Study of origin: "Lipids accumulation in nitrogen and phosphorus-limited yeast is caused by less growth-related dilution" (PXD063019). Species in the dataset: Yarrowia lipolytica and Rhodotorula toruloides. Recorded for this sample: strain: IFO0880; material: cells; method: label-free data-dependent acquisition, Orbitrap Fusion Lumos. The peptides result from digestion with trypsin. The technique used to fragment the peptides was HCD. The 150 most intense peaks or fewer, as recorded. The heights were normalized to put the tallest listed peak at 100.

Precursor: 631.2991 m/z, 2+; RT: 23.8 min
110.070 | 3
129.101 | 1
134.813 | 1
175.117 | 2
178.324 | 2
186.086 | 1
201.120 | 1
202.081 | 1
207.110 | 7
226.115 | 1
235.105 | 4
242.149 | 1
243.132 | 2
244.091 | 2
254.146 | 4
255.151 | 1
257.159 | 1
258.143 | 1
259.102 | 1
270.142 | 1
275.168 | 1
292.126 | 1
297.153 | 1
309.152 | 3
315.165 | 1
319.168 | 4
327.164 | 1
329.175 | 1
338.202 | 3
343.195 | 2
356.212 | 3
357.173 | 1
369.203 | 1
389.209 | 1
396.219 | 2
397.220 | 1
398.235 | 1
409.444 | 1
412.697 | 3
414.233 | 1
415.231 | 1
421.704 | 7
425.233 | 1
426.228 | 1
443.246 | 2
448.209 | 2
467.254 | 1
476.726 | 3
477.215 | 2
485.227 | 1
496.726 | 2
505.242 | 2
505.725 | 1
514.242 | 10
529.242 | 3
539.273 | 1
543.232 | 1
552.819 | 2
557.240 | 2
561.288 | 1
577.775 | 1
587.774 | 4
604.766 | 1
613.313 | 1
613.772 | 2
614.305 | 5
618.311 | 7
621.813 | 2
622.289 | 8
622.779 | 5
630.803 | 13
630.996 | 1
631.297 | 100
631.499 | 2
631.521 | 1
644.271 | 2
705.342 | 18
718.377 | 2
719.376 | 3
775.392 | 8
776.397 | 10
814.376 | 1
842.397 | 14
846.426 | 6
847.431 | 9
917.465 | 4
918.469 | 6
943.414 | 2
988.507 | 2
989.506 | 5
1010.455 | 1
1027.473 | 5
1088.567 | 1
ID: SFGQHSGLESGR
Conf.: 99%
Modifications: none
Formula: C52H80N18O19
Theoretical neutral mass: 1260.5847 Da
Explained intensity: 35%
Backbone bonds with an ion: 10 of 11
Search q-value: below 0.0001
Specificity: one end was not made by the enzyme
Peak annotations:
110.070 → immonium H
175.117 → y1
186.086 → GQ internal
207.110 → a2
235.105 → b2
243.132 → LE internal
258.143 → SGL internal
292.126 → b3
319.168 → y3
412.697 → y8-H2O 2+
421.704 → y8 2+
448.209 → y4
476.726 → y9-H2O 2+
477.215 → y9-NH3 2+
505.242 → y10-H2O 2+
505.725 → y10-NH3 2+
514.242 → y10 2+
529.242 → a5
557.240 → b5
561.288 → y5
587.774 → y11 2+
618.311 → y6
622.289 → precursor-H2O 2+
622.779 → precursor-NH3 2+
644.271 → b6
705.342 → y7
814.376 → b8
842.397 → y8
943.414 → b9
1010.455 → y10-NH3
1027.473 → y10